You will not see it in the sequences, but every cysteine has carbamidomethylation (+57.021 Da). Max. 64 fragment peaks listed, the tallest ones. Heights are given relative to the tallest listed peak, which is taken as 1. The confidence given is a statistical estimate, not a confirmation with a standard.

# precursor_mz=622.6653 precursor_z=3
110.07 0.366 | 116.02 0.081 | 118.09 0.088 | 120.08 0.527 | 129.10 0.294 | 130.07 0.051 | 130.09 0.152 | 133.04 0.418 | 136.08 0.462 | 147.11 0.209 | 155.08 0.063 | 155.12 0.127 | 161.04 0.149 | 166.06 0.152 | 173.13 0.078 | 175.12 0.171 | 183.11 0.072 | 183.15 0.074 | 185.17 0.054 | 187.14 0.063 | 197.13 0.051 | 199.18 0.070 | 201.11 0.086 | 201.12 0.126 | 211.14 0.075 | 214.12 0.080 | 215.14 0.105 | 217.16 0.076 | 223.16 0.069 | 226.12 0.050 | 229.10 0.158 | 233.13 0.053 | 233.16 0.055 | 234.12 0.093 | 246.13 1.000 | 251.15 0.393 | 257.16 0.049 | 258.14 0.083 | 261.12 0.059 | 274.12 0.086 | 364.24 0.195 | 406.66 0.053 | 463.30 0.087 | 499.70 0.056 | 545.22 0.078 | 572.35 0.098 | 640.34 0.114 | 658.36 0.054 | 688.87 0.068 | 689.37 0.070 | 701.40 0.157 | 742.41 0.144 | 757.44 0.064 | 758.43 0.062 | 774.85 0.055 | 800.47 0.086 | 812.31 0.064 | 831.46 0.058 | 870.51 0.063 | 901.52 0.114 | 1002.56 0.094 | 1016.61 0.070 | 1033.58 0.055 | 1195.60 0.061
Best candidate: IHIVLSETDRDPLCVV, strong, 90%
Chemical formula: C81H136N22O26S; Calculated mass: 1864.9717 Da; Error: +1.3 ppm; Share of listed intensity explained: 23%; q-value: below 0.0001; Protein's organism: Oryctolagus cuniculus; Precursor neutral mass: 1864.974 Da; Order taken from the database: I1-H2, L5-D11, L13-C14
Peak assignments:
133.04 C(cam) immonium
251.15 b2+
110.07 H immonium
364.24 b3+
640.34 b11++
118.09 y1+
463.30 b4+
217.16 y2+
689.37 b12++ 13C
223.16 a2+
688.87 b12++

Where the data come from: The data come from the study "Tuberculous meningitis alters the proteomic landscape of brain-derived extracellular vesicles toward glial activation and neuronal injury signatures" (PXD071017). Source organism: Oryctolagus cuniculus. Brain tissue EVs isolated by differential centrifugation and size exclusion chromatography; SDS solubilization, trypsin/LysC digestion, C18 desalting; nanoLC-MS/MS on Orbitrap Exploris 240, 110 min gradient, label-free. Proteins were cut into peptides with trypsin. Acquisition instrument: Orbitrap Exploris 240.